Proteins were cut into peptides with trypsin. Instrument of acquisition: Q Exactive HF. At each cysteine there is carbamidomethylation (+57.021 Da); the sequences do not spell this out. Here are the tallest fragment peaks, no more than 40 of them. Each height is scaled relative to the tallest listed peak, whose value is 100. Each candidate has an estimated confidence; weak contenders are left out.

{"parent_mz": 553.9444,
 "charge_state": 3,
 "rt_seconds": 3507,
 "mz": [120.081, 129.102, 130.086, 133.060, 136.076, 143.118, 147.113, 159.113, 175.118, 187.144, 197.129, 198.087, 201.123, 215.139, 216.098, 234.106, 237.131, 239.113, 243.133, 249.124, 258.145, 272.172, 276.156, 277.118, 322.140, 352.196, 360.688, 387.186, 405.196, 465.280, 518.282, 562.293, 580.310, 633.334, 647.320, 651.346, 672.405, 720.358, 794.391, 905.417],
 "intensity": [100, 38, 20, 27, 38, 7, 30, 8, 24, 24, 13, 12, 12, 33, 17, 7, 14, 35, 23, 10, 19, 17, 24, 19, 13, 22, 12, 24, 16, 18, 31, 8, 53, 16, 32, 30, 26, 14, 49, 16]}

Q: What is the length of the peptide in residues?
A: Residues: 14.

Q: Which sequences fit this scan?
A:
* HTIIDASQFELEEK (prob. 99%)

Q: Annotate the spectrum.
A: {"F immonium": 120.081, "y1-H2O": 129.102, "y1-NH3": 130.086, "y1": 147.113, "internal-TI-CO": 187.144, "internal-TI-H2O": 197.129, "internal-SQ-H2O": 198.087, "internal-TI": 215.139, "internal-SQ": 216.098, "b2": 239.113, "internal-EL": 243.133, "internal-FE-CO": 249.124, "y2-H2O": 258.145, "y2": 276.156, "internal-FE": 277.118, "b3": 352.196, "b7-H2O++": 360.688, "y3-H2O": 387.186, "y3": 405.196, "b4": 465.280, "y4": 518.282, "b5-H2O": 562.293, "b5": 580.310, "b6-H2O": 633.334, "y5": 647.320, "b6": 651.346, "b7-H2O": 720.358, "y6": 794.391, "y7-NH3": 905.417}

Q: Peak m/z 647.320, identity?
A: m/z 647.320 is labelled y5, which refers to the last 5 residues (ELEEK), charge 1+.

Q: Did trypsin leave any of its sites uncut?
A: No, none.

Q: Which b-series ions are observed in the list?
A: b2, b3, b4, b5 and b6.

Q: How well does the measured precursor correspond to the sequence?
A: Against the calculated m/z of 553.9457, the error is -2.3 ppm.